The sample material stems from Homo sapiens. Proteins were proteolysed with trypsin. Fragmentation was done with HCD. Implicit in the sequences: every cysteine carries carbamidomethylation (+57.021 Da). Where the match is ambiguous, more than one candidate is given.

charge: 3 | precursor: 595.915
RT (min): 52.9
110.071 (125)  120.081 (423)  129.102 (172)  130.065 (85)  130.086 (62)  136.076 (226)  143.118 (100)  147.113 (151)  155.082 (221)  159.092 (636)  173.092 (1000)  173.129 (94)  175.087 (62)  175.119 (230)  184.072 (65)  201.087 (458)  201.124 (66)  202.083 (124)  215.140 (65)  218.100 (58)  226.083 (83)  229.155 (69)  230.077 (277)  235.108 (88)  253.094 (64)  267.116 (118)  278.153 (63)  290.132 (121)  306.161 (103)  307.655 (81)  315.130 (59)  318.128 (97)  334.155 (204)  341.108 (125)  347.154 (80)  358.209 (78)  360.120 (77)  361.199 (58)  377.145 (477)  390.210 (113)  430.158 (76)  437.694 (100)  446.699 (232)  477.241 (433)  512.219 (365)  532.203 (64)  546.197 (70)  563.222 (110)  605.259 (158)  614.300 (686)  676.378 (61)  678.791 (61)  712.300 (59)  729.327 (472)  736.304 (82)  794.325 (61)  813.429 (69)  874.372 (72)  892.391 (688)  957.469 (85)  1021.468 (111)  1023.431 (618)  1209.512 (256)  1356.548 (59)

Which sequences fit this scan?
- AENDFWMYDHSTNR [99%]

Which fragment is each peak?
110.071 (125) [H immonium]  120.081 (423) [F immonium]  129.102 (172) [?]  130.065 (85) [?]  130.086 (62) [?]  136.076 (226) [Y immonium]  143.118 (100) [?]  147.113 (151) [?]  155.082 (221) [?]  159.092 (636) [W immonium]  173.092 (1000) [a2]  173.129 (94) [?]  175.087 (62) [?]  175.119 (230) [y1]  184.072 (65) [?]  201.087 (458) [b2]  201.124 (66) [?]  202.083 (124) [internal-ND-CO]  215.140 (65) [?]  218.100 (58) [?]  226.083 (83) [?]  229.155 (69) [?]  230.077 (277) [internal-ND]  235.108 (88) [?]  253.094 (64) [internal-DH]  267.116 (118) [?]  278.153 (63) [?]  290.132 (121) [internal-WM-CO]  306.161 (103) [internal-FW-CO]  307.655 (81) [y5²⁺]  315.130 (59) [b3]  318.128 (97) [internal-WM]  334.155 (204) [internal-FW]  341.108 (125) [?]  347.154 (80) [?]  358.209 (78) [?]  360.120 (77) [?]  361.199 (58) [?]  377.145 (477) [internal-NDF]  390.210 (113) [y3]  430.158 (76) [b4]  437.694 (100) [y7-H2O²⁺]  446.699 (232) [y7²⁺]  477.241 (433) [y4]  512.219 (365) [y8²⁺]  532.203 (64) [?]  546.197 (70) [?]  563.222 (110) [internal-NDFW]  605.259 (158) [y9²⁺]  614.300 (686) [y5]  676.378 (61) [?]  678.791 (61) [y10²⁺]  712.300 (59) [y6-NH3]  729.327 (472) [y6]  736.304 (82) [y11²⁺]  794.325 (61) [?]  813.429 (69) [?]  874.372 (72) [y7-H2O]  892.391 (688) [y7]  957.469 (85) [?]  1021.468 (111) [?]  1023.431 (618) [y8]  1209.512 (256) [y9]  1356.548 (59) [?]

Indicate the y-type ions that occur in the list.
y1, y3, y4, y5, y6, y7, y8, y9, y10 and y11.

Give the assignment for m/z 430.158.
The ion observed at m/z 430.158 is b4. It represents the first 4 residues (AEND), charge 1+.